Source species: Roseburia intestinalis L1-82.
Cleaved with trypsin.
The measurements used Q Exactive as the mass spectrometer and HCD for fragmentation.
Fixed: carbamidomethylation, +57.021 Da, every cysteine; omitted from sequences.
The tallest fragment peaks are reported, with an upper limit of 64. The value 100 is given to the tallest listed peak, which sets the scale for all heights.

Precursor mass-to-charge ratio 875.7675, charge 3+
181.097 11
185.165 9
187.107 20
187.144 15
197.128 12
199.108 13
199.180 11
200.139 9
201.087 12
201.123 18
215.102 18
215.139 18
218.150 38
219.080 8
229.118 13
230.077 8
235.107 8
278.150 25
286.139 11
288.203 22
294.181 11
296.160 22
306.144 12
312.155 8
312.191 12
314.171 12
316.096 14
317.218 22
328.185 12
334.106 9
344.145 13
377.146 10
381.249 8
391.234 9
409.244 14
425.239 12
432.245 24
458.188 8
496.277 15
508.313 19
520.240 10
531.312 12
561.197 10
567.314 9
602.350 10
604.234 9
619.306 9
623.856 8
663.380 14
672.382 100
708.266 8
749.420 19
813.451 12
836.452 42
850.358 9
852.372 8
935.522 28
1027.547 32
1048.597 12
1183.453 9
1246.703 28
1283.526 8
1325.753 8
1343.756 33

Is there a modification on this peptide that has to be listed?
Nope.

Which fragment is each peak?
y2 +AK 218.150, y3 +V 317.218, y4 +D 432.245, y5 +V 531.312, y6 +A 602.350, y7 +F 749.420, y8 +S 836.452, y9 +V 935.522, y10 +L 1048.597, y12 +PT 1246.703, y12^2 623.856, y13 +P 1343.756, y13^2 672.382, b3 +DSM 334.106, b11 1183.453, y2-H2O 200.139, y2-NH3 201.123, y13-H2O 1325.753, y13-H2O^2 663.380, b3-H2O 316.096, b6-H2O 561.197, b7-H2O 708.266, int. PT-H2O 181.097, int. VS 187.107, int. TL-CO 187.144, int. VP 197.128, int. PT 199.108, int. DV 215.102, int. TL 215.139, int. SM 219.080, int. DI 229.118, int. ND 230.077, int. SF 235.107, int. PPT-H2O 278.150, int. AVD 286.139, int. VPP 294.181, int. PPT 296.160, int. GTF 306.144, int. DVP 312.155, int. PTL 312.191, int. VDV 314.171, int. IDV 328.185, int. DID 344.145, int. FND 377.146, int. PPTL 409.244, int. IDVP 425.239, int. NDID 458.188, int. PPTLV 508.313

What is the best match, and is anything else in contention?
  DSMSGTFNDIDVPPTLVSFAVDVAK - high

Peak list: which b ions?
b3 and b11.

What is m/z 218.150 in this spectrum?
The ion y2 gives the peak at m/z 218.150; it corresponds to the last 2 residues (AK), charge 1+.

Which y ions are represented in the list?
y2, y3, y4, y5, y6, y7, y8, y9, y10, y12 and y13.